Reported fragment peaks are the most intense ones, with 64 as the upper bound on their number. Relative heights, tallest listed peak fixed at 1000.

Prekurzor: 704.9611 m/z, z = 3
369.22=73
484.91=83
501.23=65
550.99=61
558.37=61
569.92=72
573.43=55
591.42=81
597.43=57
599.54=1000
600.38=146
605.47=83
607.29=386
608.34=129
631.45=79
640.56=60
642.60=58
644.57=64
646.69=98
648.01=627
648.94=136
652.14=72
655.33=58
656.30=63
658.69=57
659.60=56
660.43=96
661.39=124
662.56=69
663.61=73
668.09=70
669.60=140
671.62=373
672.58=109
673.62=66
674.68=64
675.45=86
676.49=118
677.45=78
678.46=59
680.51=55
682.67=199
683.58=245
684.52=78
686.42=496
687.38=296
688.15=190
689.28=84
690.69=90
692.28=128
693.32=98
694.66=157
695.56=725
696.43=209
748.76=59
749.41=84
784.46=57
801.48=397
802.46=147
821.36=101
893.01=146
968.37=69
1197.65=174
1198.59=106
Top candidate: AEKPYC(cam)PEGLM(ox)C(cam)C(cam)PC(cam)PK (90%)
Modifications: carbamidomethylation on C6, oxidation on M11, carbamidomethylation on C12, carbamidomethylation on C13 and carbamidomethylation on C15
Error: +0.4 ppm
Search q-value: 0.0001
Measured neutral mass: 2111.861 Da
Annotated peaks:
* 501.23 = y_4
* 661.39 = y_5
* 821.36 = y_6
* 968.37 = y_7
* 484.91 = y_7^2
* 569.92 = y_9^2
* 682.67 = y_11^2
* 893.01 = y_14^2
* 749.41 = b_6
* 573.43 = b_10^2
* 646.69 = b_11^2
* 662.56 = y_5 iso1

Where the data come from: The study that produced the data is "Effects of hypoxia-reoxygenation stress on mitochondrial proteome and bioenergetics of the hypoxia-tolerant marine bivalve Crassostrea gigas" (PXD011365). Organism(s): Magallana gigas. The sample: material: gill mitochondria; extract: phosphoprotein-enriched mitochondrial proteins. Protein digestion was performed with trypsin. Fragment tolerance: 0.5 m/z.